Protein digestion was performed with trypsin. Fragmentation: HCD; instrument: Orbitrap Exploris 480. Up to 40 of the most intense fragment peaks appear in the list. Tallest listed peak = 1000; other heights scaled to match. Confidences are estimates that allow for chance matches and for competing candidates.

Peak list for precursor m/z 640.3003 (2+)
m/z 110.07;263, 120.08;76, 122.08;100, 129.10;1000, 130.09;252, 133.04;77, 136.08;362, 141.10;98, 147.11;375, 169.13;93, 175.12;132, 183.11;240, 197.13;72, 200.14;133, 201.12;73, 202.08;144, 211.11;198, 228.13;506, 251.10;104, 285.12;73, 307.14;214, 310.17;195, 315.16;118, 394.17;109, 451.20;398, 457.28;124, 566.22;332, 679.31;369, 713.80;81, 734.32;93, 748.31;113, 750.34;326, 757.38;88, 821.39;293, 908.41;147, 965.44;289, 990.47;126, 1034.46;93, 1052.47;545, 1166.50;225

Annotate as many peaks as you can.
y1 +K at 147.11, y2 +C(cam) at 307.14, y3 +S at 394.17, y4 +G at 451.20, y5 +D at 566.22, y6 +L at 679.31, y7 +A at 750.34, y8 +A at 821.39, y9 +S at 908.41, y10 +G at 965.44, y11 +S at 1052.47, y12 +N at 1166.50, b2 +IN at 228.13, b3 +S at 315.16, y1-H2O at 129.10, y1-NH3 at 130.09, y11-H2O at 1034.46, b2-NH3 at 211.11, a2 at 200.14, int NS at 202.08, imm C(cam) at 133.04

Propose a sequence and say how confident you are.
INSGSAALDGSC(cam)K [99%]

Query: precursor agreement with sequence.
With a calculated m/z of 640.3010, the error comes to -1.1 ppm.

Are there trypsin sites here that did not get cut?
Zero missed sites.

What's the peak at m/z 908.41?
The ion at m/z 908.41 is y9, corresponding to the last 9 residues (SAALDGSCK), charge 1+.